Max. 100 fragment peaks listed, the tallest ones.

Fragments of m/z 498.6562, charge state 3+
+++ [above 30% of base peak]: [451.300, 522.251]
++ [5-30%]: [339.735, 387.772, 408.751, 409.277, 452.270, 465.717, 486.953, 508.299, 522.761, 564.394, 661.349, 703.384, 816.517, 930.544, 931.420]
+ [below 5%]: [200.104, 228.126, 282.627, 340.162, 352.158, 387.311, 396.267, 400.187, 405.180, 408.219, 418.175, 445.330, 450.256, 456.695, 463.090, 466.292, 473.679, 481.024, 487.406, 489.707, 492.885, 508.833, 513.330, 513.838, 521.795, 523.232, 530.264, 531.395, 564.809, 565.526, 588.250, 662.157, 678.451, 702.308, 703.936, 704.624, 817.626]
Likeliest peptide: [TMTpro]-LLGDLNIK[TMTpro]
Probability correct: 0.90
Chemical formula: C56[13C]14H122N12[15N]4O18; Monoisotopic mass: 1492.9474 Da; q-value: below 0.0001; From protein: Zinc metalloproteinase / aureolysin (KY5_6977c, A0A291QKM1); Location: 630-637; Precursor neutral mass: 1492.947 Da
Assigned peaks: 339.735 y_3²⁺ | 396.267 y_4²⁺ | 531.395 b_2 | 564.394 y_2 | 678.451 y_3 | 816.517 b_5 | 930.544 b_6

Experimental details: The sample was obtained from Streptomyces formicae. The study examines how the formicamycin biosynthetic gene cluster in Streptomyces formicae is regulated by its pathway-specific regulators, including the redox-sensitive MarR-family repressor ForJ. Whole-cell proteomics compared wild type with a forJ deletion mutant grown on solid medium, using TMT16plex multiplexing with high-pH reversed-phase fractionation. The sample: material: whole-cell biomass; medium: SFM agar; time: 5 days growth. Enzyme: trypsin. Acquisition: CID on Orbitrap Eclipse.